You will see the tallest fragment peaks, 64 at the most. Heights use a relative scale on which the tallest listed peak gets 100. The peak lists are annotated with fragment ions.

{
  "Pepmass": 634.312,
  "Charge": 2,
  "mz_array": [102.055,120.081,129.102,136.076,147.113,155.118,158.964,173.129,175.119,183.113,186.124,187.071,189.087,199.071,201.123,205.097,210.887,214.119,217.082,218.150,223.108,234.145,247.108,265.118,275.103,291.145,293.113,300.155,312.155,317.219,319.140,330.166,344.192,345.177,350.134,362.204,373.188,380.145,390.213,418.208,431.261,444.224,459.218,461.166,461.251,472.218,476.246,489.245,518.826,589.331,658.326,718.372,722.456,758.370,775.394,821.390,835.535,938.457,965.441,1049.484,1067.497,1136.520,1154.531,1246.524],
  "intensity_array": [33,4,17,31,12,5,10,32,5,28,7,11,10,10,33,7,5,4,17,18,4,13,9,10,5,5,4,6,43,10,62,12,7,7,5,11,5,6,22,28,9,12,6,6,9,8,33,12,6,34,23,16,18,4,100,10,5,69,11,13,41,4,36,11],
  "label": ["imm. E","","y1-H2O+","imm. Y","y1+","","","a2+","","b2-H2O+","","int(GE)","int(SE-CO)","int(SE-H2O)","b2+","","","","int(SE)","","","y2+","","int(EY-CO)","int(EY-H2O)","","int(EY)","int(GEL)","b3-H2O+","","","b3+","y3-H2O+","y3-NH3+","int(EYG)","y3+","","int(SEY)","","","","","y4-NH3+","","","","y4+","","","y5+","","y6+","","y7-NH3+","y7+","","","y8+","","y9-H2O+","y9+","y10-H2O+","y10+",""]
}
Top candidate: LSEYGELNQSK [almost certain]
Mods: none
Formula: C54H86N14O21
Calculated mass: 1266.6092 Da
Matched intensity: 67%
Backbone bonds with an ion: 10 of 10
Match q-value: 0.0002
Source protein: ArnR1-like winged helix-turn-helix domain-containing protein (NVIE_008810, A0A060HEK9)
Protein positions: 25-35
Organism: Nitrososphaera viennensis
Order not shown by the fragments: none

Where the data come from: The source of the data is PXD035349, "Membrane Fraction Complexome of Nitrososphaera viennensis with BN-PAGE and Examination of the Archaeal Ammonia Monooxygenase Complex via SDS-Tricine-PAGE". This one is from Nitrososphaera viennensis EN76. Recorded for this sample: strain: EN76; material: membrane fraction; medium: freshwater medium with ammonium chloride and pyruvate; setting: continuous bioreactor culture; extract: n-dodecyl-beta-D-maltoside solubilised membrane proteins, gel bands. Proteolysis: trypsin. Note that the instrument was Q Exactive HF. Processing: isotope clusters collapsed and converted to charge 1; other peaks left as measured.